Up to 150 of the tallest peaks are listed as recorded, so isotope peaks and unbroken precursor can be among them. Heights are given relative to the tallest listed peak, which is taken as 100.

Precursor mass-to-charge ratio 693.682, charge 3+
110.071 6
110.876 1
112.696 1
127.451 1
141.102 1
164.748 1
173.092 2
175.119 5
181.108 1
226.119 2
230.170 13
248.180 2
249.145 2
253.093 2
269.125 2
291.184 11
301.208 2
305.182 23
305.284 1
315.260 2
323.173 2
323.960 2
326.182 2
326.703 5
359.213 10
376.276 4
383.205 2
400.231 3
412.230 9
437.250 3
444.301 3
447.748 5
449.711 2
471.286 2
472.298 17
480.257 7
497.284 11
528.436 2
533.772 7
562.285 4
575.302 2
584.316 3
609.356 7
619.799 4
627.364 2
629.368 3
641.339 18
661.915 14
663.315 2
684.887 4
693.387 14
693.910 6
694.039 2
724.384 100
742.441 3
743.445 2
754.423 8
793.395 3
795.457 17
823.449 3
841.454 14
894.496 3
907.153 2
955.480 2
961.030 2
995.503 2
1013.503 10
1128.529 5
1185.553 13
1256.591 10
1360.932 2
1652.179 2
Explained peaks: y1 +R = 175.119 | y4 +GPA = 400.231 | y5 +P = 497.284 | y5(2+) = 249.145 | y6 +S = 584.316 | y7 +G = 641.339 | y8 +L = 754.423 | y9 +S = 841.454 | y11 +GD = 1013.503 | y12 +D = 1128.529 | y13 +G = 1185.553 | y14 +A = 1256.591 | b1 +[TMT6plex]-E = 359.213 | b2 +I = 472.298 | b3 +H = 609.356 | b3(2+) = 305.182 | b4 +D = 724.384 | b5 +V = 823.449 | b5(2+) = 412.230 | b6 +A = 894.496 | b6(2+) = 447.748 | b8(2+) +GD = 533.772 | b9(2+) +G = 562.285 | b10(2+) +D = 619.799 | b11(2+) +S = 663.315 | y3-NH3 = 326.182 | y4-NH3 = 383.205 | y5-NH3 = 480.257 | a2 = 444.301 | a5 = 795.457 | int(GPA) = 226.119 | int(HD) = 253.093 | int(PGPA) = 323.173 | imm. H = 110.071 | whole tag = 230.170
What it could be:
- [TMT6plex]-EIHDVAGDGDSLGSPGPAR (prob. 99%)
Monoisotopic mass: 2078.0232 Da
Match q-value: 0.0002
Precursor neutral mass: 2078.024 Da

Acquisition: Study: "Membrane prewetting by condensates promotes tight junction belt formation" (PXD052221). The sample analysed here came from Canis lupus familiaris. Conditions of this sample: strain: MDCK-II. Protein cleavage by trypsin. What were the spectra measured on? Orbitrap Fusion Lumos.